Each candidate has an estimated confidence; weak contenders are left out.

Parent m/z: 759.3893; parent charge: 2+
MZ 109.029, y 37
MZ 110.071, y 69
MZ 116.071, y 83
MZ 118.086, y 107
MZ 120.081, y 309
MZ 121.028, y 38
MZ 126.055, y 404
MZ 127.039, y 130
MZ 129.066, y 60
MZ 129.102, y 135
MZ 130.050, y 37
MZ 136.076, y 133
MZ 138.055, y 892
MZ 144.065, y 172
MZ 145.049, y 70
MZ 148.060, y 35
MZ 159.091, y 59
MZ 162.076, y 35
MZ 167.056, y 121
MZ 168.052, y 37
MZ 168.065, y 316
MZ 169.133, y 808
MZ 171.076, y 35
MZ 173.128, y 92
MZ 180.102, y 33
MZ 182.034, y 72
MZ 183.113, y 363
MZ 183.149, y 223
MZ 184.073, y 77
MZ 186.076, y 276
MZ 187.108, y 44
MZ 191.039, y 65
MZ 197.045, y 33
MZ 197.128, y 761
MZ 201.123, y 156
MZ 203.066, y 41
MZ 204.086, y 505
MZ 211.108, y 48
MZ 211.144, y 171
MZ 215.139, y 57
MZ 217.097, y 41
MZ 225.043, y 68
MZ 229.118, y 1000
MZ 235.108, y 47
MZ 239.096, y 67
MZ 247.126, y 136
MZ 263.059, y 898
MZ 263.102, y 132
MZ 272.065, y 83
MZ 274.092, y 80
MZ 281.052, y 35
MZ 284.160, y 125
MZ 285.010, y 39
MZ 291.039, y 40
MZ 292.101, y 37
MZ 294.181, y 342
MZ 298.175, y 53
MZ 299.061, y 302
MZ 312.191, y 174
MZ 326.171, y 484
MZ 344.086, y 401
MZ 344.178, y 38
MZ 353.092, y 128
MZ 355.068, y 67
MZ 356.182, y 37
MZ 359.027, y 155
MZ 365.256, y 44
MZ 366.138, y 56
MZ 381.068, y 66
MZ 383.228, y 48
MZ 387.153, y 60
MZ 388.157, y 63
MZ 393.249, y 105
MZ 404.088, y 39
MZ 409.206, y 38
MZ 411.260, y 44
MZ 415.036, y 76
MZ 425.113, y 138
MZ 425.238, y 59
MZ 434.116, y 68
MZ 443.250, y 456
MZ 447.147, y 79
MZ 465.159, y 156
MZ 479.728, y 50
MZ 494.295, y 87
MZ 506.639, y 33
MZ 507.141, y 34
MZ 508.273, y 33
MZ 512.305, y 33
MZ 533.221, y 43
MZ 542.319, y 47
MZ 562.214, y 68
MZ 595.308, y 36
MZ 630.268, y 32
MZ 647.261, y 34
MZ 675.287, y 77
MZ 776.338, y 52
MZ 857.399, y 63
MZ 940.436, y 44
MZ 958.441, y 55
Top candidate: FDSDPITVTVPVEV
P(correct): 99%
Other possibilities: none
PTMs: none | Formula: C69H108N14O24 | Theoretical neutral mass: 1516.7661 Da | Precursor error: -1.3 ppm | Explained intensity: 20% | Backbone bonds with an ion: 9 of 13 | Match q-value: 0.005 | Protein: Clusterin (CLU, P10909) | Location: 410-423 | Taxon: Homo sapiens | Order not shown by the fragments: F1-D2, S3-D4, V8-T9, P11-V12
Explained peaks: 118.09 y1, 120.08 immonium F, 229.12 y2-H2O, 235.11 a2, 247.13 y2, 263.10 b2, 425.24 y4-H2O, 443.25 y4, 447.15 b4-H2O, 465.16 b4, 542.32 y5, 562.21 b5, 675.29 b6, 776.34 b7, 857.40 b8-H2O, 958.44 b9-H2O

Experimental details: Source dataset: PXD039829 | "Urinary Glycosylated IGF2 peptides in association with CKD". Organism(s): Homo sapiens. Urine diluted with urea/NH4OH/SDS, 20 kDa ultrafiltration, PD-10 desalting, lyophilised, reconstituted in water; CE-MS/MS on Orbitrap Velos, positive mode, HCD top 20. The peptides under study were measured in the absence of a protease digestion step.